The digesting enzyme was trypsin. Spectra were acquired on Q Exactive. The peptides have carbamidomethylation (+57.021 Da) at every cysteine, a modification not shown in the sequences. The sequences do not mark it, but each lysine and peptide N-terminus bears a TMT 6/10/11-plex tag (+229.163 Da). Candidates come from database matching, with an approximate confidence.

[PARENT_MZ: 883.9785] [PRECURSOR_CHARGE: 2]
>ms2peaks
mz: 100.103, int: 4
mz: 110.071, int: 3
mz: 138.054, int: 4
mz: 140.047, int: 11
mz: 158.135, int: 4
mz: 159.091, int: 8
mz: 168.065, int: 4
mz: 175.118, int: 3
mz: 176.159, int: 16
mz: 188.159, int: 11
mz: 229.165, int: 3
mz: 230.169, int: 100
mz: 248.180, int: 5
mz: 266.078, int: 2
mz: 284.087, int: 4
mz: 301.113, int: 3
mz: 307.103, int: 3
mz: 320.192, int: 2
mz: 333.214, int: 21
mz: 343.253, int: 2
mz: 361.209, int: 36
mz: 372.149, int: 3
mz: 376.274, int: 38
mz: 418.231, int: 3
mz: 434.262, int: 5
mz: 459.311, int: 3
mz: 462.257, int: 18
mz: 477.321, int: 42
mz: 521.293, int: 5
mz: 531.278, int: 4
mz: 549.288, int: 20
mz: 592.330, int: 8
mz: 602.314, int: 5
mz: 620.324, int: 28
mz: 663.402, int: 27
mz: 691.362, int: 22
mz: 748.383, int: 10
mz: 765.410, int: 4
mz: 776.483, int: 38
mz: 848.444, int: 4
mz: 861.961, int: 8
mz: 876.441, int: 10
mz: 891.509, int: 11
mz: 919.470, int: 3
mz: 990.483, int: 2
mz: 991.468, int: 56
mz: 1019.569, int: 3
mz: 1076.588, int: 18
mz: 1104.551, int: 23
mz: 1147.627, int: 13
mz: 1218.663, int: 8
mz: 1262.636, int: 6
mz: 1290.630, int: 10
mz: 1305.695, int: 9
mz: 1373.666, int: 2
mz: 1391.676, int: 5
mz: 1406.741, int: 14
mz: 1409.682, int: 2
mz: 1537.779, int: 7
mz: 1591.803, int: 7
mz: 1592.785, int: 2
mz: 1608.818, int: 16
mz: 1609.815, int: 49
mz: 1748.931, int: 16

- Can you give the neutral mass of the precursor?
  It is 1765.942 Da, since (m/z − 1.00728) × 2 gives that value.

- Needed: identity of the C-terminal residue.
  K, lysine.

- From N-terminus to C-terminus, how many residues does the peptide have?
  Its length is 12 residues.

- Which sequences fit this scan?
  1. MTSAAGQDLWTK | near certain, 99%

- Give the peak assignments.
  159.091 -> immonium W, 230.169 -> whole tag, 301.113 -> int. GQD, 333.214 -> a1, 361.209 -> b1, 372.149 -> int. AGQD, 376.274 -> y1, 434.262 -> a2, 459.311 -> y2-H2O, 462.257 -> b2, 477.321 -> y2, 521.293 -> a3, 531.278 -> b3-H2O, 549.288 -> b3, 592.330 -> a4, 602.314 -> b4-H2O, 620.324 -> b4, 663.402 -> y3, 691.362 -> b5, 748.383 -> b6, 776.483 -> y4, 848.444 -> a7, 876.441 -> b7, 891.509 -> y5, 991.468 -> b8, 1019.569 -> y6, 1076.588 -> y7, 1104.551 -> b9, 1147.627 -> y8, 1218.663 -> y9, 1262.636 -> a10, 1290.630 -> b10, 1305.695 -> y10, 1373.666 -> b11-H2O, 1391.676 -> b11, 1406.741 -> y11

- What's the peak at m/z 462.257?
  That's b2 at m/z 462.257, in other words the first 2 residues (MT), charge 1+.

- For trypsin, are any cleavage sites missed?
  Zero.

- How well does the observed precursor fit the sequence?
  Against the calculated m/z of 883.9792, the error is -0.8 ppm.